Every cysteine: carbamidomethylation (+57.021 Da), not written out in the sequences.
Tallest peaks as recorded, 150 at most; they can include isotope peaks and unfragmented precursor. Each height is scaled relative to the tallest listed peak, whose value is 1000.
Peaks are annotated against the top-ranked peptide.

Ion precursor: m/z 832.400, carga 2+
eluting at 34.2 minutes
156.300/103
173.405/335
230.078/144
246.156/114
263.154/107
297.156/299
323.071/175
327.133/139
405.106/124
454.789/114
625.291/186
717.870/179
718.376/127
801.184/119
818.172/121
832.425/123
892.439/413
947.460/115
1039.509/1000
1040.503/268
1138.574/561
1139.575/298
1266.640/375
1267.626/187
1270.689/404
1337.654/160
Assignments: y2 +AR 246.156, y8 892.439, y9 +F 1039.509, y10 +V 1138.574, y11 +Q 1266.640, y12 +A 1337.654, y13^2 +P 717.870, b2 +DN 230.078, b3 +P 327.133, b6 +AQV 625.291, internal PAQ 297.156, y13^2+i 718.376, y10+i 1139.575
What it could be:
  DNPAQVFSETSLEAR (0.99)
Theoretical neutral mass: 1662.7849 Da
Explained intensity: 64%
Backbone bonds with an ion: 7 of 14
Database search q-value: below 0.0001
Protein's organism: Ferrimicrobium acidiphilum
Residues whose order the peaks leave open: D1-N2, S8-E13, A14-R15

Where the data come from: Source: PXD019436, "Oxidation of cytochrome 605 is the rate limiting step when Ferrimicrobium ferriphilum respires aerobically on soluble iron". Sample origin: Ferrimicrobium acidiphilum DSM 19497. Recorded for this sample: strain: DSM 19497; material: cells. The protein sample was treated with trypsin for digestion. Fragmentation was carried out by HCD, with Orbitrap Fusion as the instrument.